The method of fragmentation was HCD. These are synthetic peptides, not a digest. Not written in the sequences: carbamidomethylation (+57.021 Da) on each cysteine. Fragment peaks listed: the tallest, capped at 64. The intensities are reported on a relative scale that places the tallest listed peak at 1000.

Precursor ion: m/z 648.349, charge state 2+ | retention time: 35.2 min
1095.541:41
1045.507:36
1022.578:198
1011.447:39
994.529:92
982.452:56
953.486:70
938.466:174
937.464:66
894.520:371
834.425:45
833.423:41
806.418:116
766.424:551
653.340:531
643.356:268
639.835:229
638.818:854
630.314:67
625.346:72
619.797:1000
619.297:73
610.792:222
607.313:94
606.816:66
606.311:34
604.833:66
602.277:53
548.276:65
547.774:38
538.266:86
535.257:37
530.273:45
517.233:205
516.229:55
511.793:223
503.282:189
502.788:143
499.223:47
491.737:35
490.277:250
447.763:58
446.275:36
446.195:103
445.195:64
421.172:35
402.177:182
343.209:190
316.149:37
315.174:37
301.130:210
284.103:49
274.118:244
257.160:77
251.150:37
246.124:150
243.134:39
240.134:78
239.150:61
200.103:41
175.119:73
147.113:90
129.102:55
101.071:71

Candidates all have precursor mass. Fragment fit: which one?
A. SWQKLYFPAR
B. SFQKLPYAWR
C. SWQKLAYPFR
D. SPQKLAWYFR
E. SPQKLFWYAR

Answer: A, SWQKLYFPAR. A count of matched b and y ions gives 16 for A, 2 for B, 12 for C, 2 for D and 2 for E.

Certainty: 99%
Matched peaks:
mz,ion
101.071,imm(Q)
175.119,y1
246.124,a2
257.160,int(QK)
274.118,b2
343.209,y3
402.177,b3
447.763,y7(2+)
490.277,y4
503.282,y8-NH3(2+)
511.793,y8(2+)
530.273,b4
604.833,y9(2+)
625.346,b5-H2O
639.835,precursor-NH3(2+)
643.356,b5
653.340,y5
766.424,y6
806.418,b6
894.520,y7
953.486,b7
1022.578,y8